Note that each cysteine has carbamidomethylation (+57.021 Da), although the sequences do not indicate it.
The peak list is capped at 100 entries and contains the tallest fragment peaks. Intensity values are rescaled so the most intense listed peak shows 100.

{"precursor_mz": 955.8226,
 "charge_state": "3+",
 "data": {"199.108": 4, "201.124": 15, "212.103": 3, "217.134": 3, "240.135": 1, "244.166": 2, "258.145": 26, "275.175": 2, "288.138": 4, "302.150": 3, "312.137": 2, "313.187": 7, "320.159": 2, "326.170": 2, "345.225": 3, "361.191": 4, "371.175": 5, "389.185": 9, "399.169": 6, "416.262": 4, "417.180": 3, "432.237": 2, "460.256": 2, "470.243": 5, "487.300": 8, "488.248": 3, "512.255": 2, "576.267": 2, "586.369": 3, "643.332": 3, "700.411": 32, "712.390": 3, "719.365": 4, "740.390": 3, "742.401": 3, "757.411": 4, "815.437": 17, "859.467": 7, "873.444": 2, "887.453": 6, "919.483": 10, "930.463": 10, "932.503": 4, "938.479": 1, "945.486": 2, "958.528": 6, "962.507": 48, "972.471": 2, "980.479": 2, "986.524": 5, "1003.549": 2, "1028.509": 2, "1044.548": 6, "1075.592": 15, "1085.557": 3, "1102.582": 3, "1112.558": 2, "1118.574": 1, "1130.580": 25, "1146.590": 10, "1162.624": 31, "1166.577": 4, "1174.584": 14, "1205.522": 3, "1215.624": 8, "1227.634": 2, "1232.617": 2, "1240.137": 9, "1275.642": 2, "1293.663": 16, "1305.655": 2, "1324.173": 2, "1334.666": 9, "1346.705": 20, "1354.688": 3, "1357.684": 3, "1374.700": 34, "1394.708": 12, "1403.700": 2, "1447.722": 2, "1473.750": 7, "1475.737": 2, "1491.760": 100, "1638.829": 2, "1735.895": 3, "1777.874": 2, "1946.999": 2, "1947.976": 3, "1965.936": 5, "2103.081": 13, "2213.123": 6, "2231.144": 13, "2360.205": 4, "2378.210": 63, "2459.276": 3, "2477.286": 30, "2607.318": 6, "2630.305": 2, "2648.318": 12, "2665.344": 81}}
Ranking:
1. TVGMVFQRPNPFPTMSIFDNVAAGLR (0.99)
Molecular formula: C129H201N35O35S2
Explained intensity: 78%
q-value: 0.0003
Precursor neutral mass: 2864.446 Da
Residues whose order the peaks leave open: T1-V2, P9-N10, G24-R26
Peak labels: {"int. PT": 199.108, "b2": 201.124, "int. PN": 212.103, "b3-18": 240.135, "b3": 258.145, "int. VGM": 288.138, "int. AAGL": 313.187, "y3": 345.225, "a4": 361.191, "b4-18": 371.175, "b4": 389.185, "y4": 416.262, "int. PTMS": 417.180, "int. FQR": 432.237, "b5-18": 470.243, "y5": 487.300, "y6": 586.369, "y7": 700.411, "y8": 815.437, "b8": 919.483, "y9-17": 945.486, "y9": 962.507, "y10": 1075.592, "a10": 1102.582, "b10": 1130.580, "y11": 1162.624, "b11": 1227.634, "y12-18": 1275.642, "y12": 1293.663, "y24-18^2+": 1324.173, "a12": 1346.705, "b12-17": 1357.684, "b12": 1374.700, "y13": 1394.708, "y14-18": 1473.750, "y14": 1491.760, "y15": 1638.829, "y16": 1735.895, "y19": 2103.081, "y20-18": 2213.123, "y20": 2231.144, "y21-18": 2360.205, "y21": 2378.210, "y22-18": 2459.276, "y22": 2477.286, "y24-17": 2648.318, "y24": 2665.344}

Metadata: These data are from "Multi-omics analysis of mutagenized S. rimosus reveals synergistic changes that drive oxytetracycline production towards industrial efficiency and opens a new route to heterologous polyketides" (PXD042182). Origin (species): Streptomyces rimosus subsp. rimosus. Recorded for this sample: material: cells. Enzyme used for proteolysis: trypsin. Spectra from Q Exactive HF. Where isotope peaks gave a fragment's charge, it was converted to its singly charged m/z.